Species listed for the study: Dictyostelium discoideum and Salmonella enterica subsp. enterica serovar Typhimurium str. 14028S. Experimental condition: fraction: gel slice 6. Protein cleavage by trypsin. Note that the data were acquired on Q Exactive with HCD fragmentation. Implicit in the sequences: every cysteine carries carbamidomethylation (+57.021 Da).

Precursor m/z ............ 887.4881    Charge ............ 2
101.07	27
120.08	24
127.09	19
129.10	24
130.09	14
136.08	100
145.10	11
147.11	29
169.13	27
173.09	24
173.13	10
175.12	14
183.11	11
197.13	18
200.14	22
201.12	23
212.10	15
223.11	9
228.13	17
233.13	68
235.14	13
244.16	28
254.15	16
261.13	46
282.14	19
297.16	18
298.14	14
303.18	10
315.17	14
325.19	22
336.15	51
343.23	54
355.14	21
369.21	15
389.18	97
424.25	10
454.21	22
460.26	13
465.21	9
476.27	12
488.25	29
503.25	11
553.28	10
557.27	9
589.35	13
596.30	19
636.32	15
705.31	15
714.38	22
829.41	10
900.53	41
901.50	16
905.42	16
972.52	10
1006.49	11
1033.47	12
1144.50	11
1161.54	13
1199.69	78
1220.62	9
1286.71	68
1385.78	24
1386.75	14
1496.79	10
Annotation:
  147.11 y1+ +K
  476.27 y4+ +ELS
  589.35 y5+ +I
  900.53 y8+ +PTL
  1199.69 y11+ +PTT
  1286.71 y12+ +S
  1385.78 y13+ +V
  261.13 b2+ +M[+15.9949]I
  389.18 b3+ +Q
  488.25 b4+ +V
  129.10 y1-H2O+
  130.09 y1-NH3+
  197.13 b2-CH4SO+
  325.19 b3-CH4SO+
  424.25 b4-CH4SO+
  557.27 b5-H2O+
  233.13 a2+
  460.26 a4+
  297.16 QVS-H2O internal
  315.17 QVS internal
  101.07 Q immonium
Candidate: M[+15.9949]IQVSPTTPTLIELSK
P(correct): 99%
Modified residues: oxidation on M1; Calculated monoisotopic mass: 1772.9594 Da; Mass error: +1.3 ppm; Matched intensity: 45%; Bond coverage: 8 of 15; Protein: ATP citrate synthase (DDB_G0278341, Q54YA2); Order not fixed by the main ion series: M1-I2, P6-T8, P9-L11, E13-S15